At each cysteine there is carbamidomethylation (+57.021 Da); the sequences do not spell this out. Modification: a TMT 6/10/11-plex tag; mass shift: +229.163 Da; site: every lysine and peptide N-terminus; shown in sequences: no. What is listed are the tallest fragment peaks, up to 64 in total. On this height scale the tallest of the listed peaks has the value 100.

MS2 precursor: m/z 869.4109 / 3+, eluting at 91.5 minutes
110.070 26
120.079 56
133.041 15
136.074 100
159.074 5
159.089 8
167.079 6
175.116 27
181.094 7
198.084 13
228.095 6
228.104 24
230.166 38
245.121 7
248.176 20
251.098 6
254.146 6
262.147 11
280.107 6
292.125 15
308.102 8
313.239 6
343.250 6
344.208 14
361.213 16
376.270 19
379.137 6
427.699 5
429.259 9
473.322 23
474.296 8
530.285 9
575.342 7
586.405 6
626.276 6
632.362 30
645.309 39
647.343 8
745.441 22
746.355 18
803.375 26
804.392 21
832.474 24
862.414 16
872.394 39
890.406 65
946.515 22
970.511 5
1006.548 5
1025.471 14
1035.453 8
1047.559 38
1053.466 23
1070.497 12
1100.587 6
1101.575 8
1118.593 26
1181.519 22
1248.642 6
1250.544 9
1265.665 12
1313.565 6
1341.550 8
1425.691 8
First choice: NWDTGSYQCFATNSLGTIVSR
Match confidence: 99%
Modifications: only the fixed ones
Molecular formula: C110[13C]4H173N30[15N]O37S
Theoretical neutral mass: 2605.2434 Da
Share of listed intensity explained: 77%
Backbone bonds with an ion: 20 of 20
From protein: Contactin-3 (Cntn3, Q07409)
Residues: 92-112
Taxon: Mus musculus
Observed mass: 2605.211 Da
Residues the ladder does not order: none
Annotation: 175.116 y1, 262.147 y2, 361.213 y3, 474.296 y4, 575.342 y5, 632.362 y6, 745.441 y7, 832.474 y8, 946.515 y9, 1047.559 y10, 1118.593 y11, 1265.665 y12, 1425.691 y13, 344.208 b1, 530.285 b2, 645.309 b3, 746.355 b4, 803.375 b5, 890.406 b6, 1053.466 b7, 1181.519 b8, 1341.550 b9, 245.121 y2-NH3, 1100.587 y11-H2O, 1101.575 y11-NH3, 1248.642 y12-NH3, 872.394 b6-H2O, 1035.453 b7-H2O, 862.414 a6, 1025.471 a7, 1313.565 a9, 159.074 int. TG, 251.098 int. SY, 280.107 int. CF-CO, 292.125 int. YQ, 308.102 int. CF, 379.137 int. CFA, 120.079 Imm-F, 133.041 Imm-C(cam), 136.074 Imm-Y, 159.089 Imm-W, 230.166 tag ion

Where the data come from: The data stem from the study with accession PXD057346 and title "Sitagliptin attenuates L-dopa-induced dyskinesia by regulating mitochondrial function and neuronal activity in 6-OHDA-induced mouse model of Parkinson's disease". organism=Mus musculus. The study tests whether sitagliptin, an antidiabetic drug, reduces L-dopa-induced dyskinesia in a mouse model of Parkinson's disease made by unilateral 6-OHDA lesion. Lesioned mice received L-dopa with vehicle or with sitagliptin for 11 days, and striatal proteomes were compared by TMT 11-plex labelling with high-pH fractionation. Sample conditions: run type: fraction series; material: striatum; mixed conditions: vehicle + L-dopa and sitagliptin + L-dopa; fraction: fraction 11. The proteins underwent trypsin digestion. Precursors were fragmented using HCD; instrument: Orbitrap Exploris 240.